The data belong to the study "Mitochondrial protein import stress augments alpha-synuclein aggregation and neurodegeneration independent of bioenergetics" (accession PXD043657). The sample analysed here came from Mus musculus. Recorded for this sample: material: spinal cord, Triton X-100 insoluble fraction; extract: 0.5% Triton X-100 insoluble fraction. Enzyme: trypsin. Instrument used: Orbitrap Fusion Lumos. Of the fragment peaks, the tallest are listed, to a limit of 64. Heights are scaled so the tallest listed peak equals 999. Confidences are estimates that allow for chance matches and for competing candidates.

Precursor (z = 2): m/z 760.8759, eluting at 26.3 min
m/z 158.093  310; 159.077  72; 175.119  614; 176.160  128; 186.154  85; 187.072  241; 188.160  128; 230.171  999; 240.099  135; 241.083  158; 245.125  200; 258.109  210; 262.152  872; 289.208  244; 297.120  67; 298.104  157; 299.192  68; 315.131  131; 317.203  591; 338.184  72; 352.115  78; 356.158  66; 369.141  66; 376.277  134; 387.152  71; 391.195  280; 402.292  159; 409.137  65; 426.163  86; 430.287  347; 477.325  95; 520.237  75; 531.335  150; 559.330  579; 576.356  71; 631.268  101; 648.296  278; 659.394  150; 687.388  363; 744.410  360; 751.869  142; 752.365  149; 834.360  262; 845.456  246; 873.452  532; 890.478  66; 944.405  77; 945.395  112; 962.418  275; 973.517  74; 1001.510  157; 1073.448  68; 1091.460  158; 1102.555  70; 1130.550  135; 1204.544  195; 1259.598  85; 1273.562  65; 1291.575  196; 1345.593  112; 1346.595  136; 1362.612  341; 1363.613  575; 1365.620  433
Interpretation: (tmt)-SLEQGEQEESR
Confidence: 99%
PTMs: a TMT 6/10/11-plex tag on the N-terminus; Intensity explained: 76%; Observed mass: 1519.737 Da; Residues the ladder does not order: none
Matched peaks:
m/z 158.093  310 <y1-NH3+>; 159.077  72 <internal-GE-CO>; 175.119  614 <y1+>; 176.160  128 <?>; 186.154  85 <?>; 187.072  241 <internal-GE>; 188.160  128 <?>; 230.171  999 <cleaved tag>; 240.099  135 <internal-EQ-H2O>; 241.083  158 <?>; 245.125  200 <y2-NH3+>; 258.109  210 <internal-EQ>; 262.152  872 <y2+>; 289.208  244 <a1+>; 297.120  67 <internal-EQG-H2O>; 298.104  157 <?>; 299.192  68 <?>; 315.131  131 <internal-EQG>; 317.203  591 <b1+>; 338.184  72 <?>; 352.115  78 <?>; 356.158  66 <?>; 369.141  66 <internal-EQE-H2O>; 376.277  134 <?>; 387.152  71 <internal-EQE>; 391.195  280 <y3+>; 402.292  159 <a2+>; 409.137  65 <?>; 426.163  86 <?>; 430.287  347 <b2+>; 477.325  95 <?>; 520.237  75 <y4+>; 531.335  150 <a3+>; 559.330  579 <b3+>; 576.356  71 <?>; 631.268  101 <y5-NH3+>; 648.296  278 <y5+>; 659.394  150 <a4+>; 687.388  363 <b4+>; 744.410  360 <b5+>; 751.869  142 <parent-H2O++>; 752.365  149 <parent-NH3++>; 834.360  262 <y7+>; 845.456  246 <a6+>; 873.452  532 <b6+>; 890.478  66 <?>; 944.405  77 <y8-H2O+>; 945.395  112 <y8-NH3+>; 962.418  275 <y8+>; 973.517  74 <a7+>; 1001.510  157 <b7+>; 1073.448  68 <y9-H2O+>; 1091.460  158 <y9+>; 1102.555  70 <a8+>; 1130.550  135 <b8+>; 1204.544  195 <y10+>; 1259.598  85 <b9+>; 1273.562  65 <?>; 1291.575  196 <?>; 1345.593  112 <?>; 1346.595  136 <?>; 1362.612  341 <?>; 1363.613  575 <?>; 1365.620  433 <?>